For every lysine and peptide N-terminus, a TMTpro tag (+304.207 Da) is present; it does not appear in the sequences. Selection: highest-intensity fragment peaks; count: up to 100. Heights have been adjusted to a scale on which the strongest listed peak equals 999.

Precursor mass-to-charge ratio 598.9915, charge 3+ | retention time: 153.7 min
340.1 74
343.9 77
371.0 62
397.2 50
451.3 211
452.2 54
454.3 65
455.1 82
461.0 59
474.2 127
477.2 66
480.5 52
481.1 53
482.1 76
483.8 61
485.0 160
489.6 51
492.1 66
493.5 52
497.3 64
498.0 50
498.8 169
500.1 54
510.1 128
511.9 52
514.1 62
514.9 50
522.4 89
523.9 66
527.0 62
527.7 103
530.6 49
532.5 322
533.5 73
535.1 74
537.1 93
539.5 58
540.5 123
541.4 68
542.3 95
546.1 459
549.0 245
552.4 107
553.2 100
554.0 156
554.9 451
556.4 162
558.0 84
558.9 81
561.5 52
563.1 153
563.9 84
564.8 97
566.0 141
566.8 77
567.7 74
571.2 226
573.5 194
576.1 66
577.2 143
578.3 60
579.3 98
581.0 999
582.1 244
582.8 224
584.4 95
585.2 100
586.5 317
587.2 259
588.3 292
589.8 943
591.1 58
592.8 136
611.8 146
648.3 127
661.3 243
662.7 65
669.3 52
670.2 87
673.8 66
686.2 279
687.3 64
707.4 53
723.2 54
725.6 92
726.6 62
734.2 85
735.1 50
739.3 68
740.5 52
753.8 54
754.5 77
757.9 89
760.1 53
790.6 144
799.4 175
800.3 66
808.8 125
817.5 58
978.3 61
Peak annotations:
ion	m/z
y4	474.2
y5 +V	573.5
y6 +L	686.2
y7 +I	799.4
b6++	498.8
b7++ +I	554.9
b8++ +L	611.8
b9++ +V	661.3
b7-H2O++	546.1
y6 M+1	687.3
y7 M+1	800.3
Interpretation: M[+15.9949]LDNDSILVDAIR
Certainty: 90%
Calculated mass: 1793.9518 Da | Mass error: +0.5 ppm | Source protein: CCR4-NOT transcription complex subunit 3 (Cnot3, Q8K0V4) | Position in protein: 189-201 | Taxon: Mus musculus

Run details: Species: Mus musculus. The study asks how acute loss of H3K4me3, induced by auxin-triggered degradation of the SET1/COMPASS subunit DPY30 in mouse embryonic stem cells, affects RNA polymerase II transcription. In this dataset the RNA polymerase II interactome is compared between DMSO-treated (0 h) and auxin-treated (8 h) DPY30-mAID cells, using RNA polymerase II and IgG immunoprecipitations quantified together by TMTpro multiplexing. The sample: strain: E14 embryonic stem cells, DPY30-mAID; material: cells; extract: immunoprecipitate; mixed conditions: vehicle (DMSO) 0 h and auxin 8 h; anti-RNA polymerase II and IgG control pull-downs. Digest: trypsin. How were the spectra acquired? On Orbitrap Fusion Lumos, using CID. Fragments were measured at unit resolution, so match them within 0.5 m/z.